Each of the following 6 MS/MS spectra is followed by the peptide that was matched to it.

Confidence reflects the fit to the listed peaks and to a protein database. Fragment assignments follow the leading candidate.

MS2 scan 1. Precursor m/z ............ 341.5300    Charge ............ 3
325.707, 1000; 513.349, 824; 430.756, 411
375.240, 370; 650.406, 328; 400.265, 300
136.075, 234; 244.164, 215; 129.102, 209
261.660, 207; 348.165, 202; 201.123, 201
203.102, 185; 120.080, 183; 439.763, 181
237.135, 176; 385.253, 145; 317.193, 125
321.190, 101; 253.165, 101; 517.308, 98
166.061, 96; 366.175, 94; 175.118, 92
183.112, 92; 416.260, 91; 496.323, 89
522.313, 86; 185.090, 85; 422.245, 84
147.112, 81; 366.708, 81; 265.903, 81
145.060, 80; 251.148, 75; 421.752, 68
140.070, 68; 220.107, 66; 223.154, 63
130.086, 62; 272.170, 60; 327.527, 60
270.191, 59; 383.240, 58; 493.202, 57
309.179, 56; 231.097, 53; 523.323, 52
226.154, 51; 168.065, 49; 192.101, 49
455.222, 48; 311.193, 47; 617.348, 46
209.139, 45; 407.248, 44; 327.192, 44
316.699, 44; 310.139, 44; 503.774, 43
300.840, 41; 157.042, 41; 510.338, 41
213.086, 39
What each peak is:
147.112,y1 +K
244.164,y2 +P
400.265,y3 +R
513.349,y4 +I
650.406,y5 +H
325.707,y5++
375.240,y6++ +V
439.763,y7++ +E
145.060,b1 +[+43.0058]-T
129.102,y1-H2O
130.086,y1-NH3
226.154,y2-H2O
383.240,y3-NH3
496.323,y4-NH3
317.193,y5-NH3++
430.756,y7-H2O++
209.139,internal-VH-CO
223.154,internal-HI-CO
237.135,internal-VH
251.148,internal-HI
270.191,internal-IR
348.165,internal-EVH-H2O
366.175,internal-EVH
407.248,internal-HIR
Hits:
1. [+43.0058]-TEVHIRPK: high, 90%
Molecular formula: C44H75N15O13; Monoisotopic mass: 1021.5669 Da; Precursor error: +1.3 ppm; Intensity explained: 61%; Order not fixed by the main ion series: none

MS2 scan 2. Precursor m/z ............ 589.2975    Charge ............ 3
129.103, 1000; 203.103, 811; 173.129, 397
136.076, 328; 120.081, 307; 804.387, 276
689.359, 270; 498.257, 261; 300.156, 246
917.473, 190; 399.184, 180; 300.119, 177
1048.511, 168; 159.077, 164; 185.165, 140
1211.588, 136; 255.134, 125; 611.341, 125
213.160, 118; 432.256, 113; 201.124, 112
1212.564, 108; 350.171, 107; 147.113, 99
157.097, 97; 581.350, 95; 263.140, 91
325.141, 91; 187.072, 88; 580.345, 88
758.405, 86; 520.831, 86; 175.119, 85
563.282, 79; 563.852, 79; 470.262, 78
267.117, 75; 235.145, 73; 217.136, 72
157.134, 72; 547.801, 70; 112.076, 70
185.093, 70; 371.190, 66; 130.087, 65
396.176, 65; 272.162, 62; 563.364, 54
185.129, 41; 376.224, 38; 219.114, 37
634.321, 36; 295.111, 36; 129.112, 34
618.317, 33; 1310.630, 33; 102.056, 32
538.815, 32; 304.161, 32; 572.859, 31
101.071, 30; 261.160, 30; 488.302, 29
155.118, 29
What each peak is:
147.113,y1 +K
432.256,y3 +RE
618.317,y5 +AD
689.359,y6 +A
804.387,y7 +D
917.473,y8 +I
1048.511,y9 +M
1211.588,y10 +Y
1310.630,y11 +V
157.097,b2 +GV
130.087,y1-NH3
129.103,a2
300.156,internal-N[+0.9840]AI
371.190,internal-IDAA
376.224,internal-IVY
102.056,immonium E
129.112,immonium R
136.076,immonium Y
Hits:
1. GVN[+0.9840]AIVYMIDAADREK: very high, 99%
Molecular formula: C76H124N20O26S; Monoisotopic mass: 1764.8716 Da; Precursor error: -0.5 ppm; Intensity explained: 39%; Order not fixed by the main ion series: G1-V2, N3-I5, A12-D13, R14-E15

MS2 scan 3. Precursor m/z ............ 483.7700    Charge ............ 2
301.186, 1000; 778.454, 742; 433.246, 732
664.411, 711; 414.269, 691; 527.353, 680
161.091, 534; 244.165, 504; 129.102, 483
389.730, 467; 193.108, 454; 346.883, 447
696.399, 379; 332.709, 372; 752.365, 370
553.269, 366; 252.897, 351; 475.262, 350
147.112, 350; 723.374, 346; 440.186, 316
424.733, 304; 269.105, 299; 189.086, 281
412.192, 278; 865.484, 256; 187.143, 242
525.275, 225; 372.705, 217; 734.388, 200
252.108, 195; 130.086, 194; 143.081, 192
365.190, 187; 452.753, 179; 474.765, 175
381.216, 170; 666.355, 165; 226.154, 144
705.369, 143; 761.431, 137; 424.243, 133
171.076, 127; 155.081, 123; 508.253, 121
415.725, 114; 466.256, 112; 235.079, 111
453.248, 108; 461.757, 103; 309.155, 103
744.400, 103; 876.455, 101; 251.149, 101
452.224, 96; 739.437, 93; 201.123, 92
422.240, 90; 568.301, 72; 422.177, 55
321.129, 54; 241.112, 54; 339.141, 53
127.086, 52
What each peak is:
147.112,y1 +K
244.165,y2 +P
301.186,y3 +G
414.269,y4 +L
527.353,y5 +L
664.411,y6 +H
332.709,y6++
778.454,y7 +N
389.730,y7++
865.484,y8 +S
433.246,y8++
189.086,b2 +TS
440.186,b4 +NH
553.269,b5 +L
666.355,b6 +L
723.374,b7 +G
129.102,y1-H2O
130.086,y1-NH3
226.154,y2-H2O
761.431,y7-NH3
381.216,y7-NH3++
424.243,y8-H2O++
424.733,y8-NH3++
171.076,b2-H2O
422.177,b4-H2O
705.369,b7-H2O
161.091,a2
412.192,a4
525.275,a5
474.765,prec-H2O++
475.262,prec-NH3++
127.086,internal-GP-CO
155.081,internal-GP
251.149,internal-HL
252.108,internal-NH
321.129,internal-SNH-H2O
339.141,internal-SNH
365.190,internal-NHL
452.224,internal-SNHL
Hits:
1. TSNHLLGPK: very high, 99%
Molecular formula: C42H71N13O13; Monoisotopic mass: 965.5294 Da; Precursor error: -4.1 ppm; Intensity explained: 72%; Order not fixed by the main ion series: none

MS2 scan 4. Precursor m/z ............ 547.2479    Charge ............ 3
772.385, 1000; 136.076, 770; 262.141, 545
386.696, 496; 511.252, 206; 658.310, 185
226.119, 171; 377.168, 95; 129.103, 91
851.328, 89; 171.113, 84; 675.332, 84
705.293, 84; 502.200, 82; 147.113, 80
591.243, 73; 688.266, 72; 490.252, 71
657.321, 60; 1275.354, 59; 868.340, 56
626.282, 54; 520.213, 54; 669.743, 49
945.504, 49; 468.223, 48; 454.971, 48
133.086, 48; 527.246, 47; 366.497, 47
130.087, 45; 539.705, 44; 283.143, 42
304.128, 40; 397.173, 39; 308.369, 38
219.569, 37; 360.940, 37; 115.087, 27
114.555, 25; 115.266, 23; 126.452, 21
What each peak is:
147.113,y1 +K
262.141,y2 +D
377.168,y3 +D
490.252,y4 +L
675.332,y6 +QG
772.385,y7 +P
386.696,y7++
468.223,y8++ +Y
171.113,b2 +LG
520.213,b5 +DSM[+15.9949]
591.243,b6 +A
705.293,b7 +N
129.103,y1-H2O
130.087,y1-NH3
657.321,y6-H2O
658.310,y6-NH3
502.200,b5-H2O
527.246,b6-CH4SO
688.266,b7-NH3
851.328,b8-NH3
226.119,internal-PQ
511.252,internal-PQGLD
626.282,internal-PQGLDD
136.076,immonium Y
Hits:
1. LGDSM[+15.9949]ANYPQGLDDK: very high, 99%
Molecular formula: C68H106N18O27S; Monoisotopic mass: 1638.7196 Da; Precursor error: +1.4 ppm; Intensity explained: 86%; Order not fixed by the main ion series: L1-G2, D3-M5, Q10-G11

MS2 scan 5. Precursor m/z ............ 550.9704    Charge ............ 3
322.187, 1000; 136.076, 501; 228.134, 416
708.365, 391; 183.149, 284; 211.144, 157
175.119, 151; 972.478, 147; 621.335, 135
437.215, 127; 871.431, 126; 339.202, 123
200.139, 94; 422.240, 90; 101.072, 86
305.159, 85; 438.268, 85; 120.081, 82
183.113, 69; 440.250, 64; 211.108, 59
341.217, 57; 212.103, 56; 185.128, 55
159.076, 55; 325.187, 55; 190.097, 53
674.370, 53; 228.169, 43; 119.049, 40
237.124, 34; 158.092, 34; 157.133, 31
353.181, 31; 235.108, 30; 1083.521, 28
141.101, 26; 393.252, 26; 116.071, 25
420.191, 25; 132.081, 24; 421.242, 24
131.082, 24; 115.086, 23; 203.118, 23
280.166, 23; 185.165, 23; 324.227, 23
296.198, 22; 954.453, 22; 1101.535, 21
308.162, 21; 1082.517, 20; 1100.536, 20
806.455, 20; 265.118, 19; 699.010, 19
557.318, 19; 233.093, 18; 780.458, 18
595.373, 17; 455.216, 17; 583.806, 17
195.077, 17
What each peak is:
175.119,y1 +R
322.187,y2 +F
437.215,y3 +N[+0.9840]
621.335,y5 +AL
708.365,y6 +S
871.431,y7 +Y
972.478,y8 +T
1100.536,y9 +Q
228.134,b2 +IN
341.217,b3 +L
438.268,b4 +P
780.458,b7 +IQT
158.092,y1-NH3
305.159,y2-NH3
420.191,y3-NH3
1082.517,y9-H2O
1083.521,y9-NH3
211.108,b2-NH3
421.242,b4-NH3
200.139,a2
131.082,internal-SA-CO
157.133,internal-AL-CO
159.076,internal-SA
183.149,internal-LP-CO
185.128,internal-AL
211.144,internal-LP
237.124,internal-TY-CO
265.118,internal-TY
324.227,internal-LPI
325.187,internal-NLP
339.202,internal-PIQ
440.250,internal-PIQT
101.072,immonium Q
120.081,immonium F
136.076,immonium Y
1101.535,y9 isotope
Hits:
1. INLPIQTYSALN[+0.9840]FR: high, 90%
Molecular formula: C76H119N19O22; Monoisotopic mass: 1649.8777 Da; Precursor error: +7.1 ppm; Intensity explained: 84%; Order not fixed by the main ion series: I1-N2, A10-L11

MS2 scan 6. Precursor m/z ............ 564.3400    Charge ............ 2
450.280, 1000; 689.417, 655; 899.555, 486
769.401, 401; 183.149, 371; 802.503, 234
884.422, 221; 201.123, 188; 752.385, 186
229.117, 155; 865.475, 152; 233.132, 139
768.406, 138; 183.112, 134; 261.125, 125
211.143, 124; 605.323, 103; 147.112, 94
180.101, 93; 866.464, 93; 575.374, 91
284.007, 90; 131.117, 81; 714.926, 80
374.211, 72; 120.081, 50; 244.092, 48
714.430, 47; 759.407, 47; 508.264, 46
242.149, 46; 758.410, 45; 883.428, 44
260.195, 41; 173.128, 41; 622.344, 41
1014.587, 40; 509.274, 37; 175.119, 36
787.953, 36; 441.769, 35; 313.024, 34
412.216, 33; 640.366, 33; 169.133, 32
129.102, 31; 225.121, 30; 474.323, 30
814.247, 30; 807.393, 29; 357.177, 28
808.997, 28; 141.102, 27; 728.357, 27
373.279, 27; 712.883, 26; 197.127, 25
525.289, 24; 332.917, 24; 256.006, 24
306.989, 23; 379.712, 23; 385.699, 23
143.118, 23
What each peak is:
147.112,y1 +K
260.195,y2 +L
373.279,y3 +L
474.323,y4 +T
575.374,y5 +T
689.417,y6 +N
802.503,y7 +I
899.555,y8 +P
450.280,y8++
1014.587,y9 +N[+0.9840]
229.117,b2 +LN[+0.9840]
129.102,y1-H2O
441.769,y8-NH3++
201.123,a2
183.149,internal-PI-CO
211.143,internal-PI
640.366,internal-PINTTL
Hits:
1. LN[+0.9840]PINTTLLK: high, 90%
Molecular formula: C51H90N12O16; Monoisotopic mass: 1126.6598 Da; Precursor error: +5.0 ppm; Intensity explained: 53%; Order not fixed by the main ion series: none

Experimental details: The specimen is from Homo sapiens. Enzyme: trypsin. Fragmentation was carried out by HCD.